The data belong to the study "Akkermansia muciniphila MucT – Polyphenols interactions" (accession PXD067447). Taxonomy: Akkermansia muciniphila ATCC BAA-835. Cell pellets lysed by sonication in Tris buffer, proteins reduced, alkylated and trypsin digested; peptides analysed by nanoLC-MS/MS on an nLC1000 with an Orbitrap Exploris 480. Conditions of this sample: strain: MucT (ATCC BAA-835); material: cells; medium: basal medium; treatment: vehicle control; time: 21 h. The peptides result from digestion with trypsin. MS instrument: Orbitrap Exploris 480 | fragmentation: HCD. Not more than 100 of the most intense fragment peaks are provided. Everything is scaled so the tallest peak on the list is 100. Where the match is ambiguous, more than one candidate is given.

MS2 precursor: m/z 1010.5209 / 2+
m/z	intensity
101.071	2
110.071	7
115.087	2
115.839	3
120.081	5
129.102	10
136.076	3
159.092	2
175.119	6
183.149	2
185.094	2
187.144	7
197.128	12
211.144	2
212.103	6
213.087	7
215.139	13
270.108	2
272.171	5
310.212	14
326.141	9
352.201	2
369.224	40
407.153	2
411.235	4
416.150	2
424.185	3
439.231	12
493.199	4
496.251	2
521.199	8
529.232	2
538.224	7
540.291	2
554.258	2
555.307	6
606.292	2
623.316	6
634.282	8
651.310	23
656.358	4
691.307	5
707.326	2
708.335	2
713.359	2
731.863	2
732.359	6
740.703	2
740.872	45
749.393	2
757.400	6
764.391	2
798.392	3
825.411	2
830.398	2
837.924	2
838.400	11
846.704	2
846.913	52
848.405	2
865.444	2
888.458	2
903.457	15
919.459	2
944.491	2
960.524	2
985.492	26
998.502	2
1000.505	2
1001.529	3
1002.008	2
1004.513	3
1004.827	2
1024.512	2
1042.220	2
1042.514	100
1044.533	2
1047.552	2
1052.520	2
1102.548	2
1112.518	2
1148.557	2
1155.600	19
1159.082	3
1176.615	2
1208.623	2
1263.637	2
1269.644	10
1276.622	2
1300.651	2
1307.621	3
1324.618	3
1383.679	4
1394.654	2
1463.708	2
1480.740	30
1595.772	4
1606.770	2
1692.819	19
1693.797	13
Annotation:
mz,ion
159.092,immonium W
175.119,y1
183.149,IP-28 internal
185.094,PD-28 internal
187.144,a2
197.128,b2-18
211.144,IP internal
212.103,PN internal
213.087,PD internal
215.139,b2
272.171,y2
310.212,b3-18
352.201,y3-17
369.224,y3
424.185,PDPN internal
439.231,PNNI internal
496.251,PNNIG internal
538.224,PDPNN internal
555.307,y4
651.310,PDPNNI internal
656.358,y5
731.863,y13-18^2
732.359,y13-17^2
740.872,y13^2
757.400,y6
798.392,y14^2
838.400,y15-17^2
846.913,y15^2
865.444,b8
903.457,y16^2
960.524,b9-18
985.492,y8
1002.008,parent-17^2
1024.512,y9-18
1042.514,y9
1155.600,y10
1263.637,b12
1269.644,y11
1383.679,y12
1463.708,y13-17
1480.740,y13
1595.772,y14
1692.819,y15
Match: ITIPDPNNIGPMTTWPPR (99%)
Elemental formula: C91H142N24O26S
Precursor error: +1.2 ppm
Intensity explained: 76%
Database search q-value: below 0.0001
Protein match: Glycosyl hydrolase family 109 protein 1 (Amuc_0017, B2UL75)
Precursor neutral mass: 2019.027 Da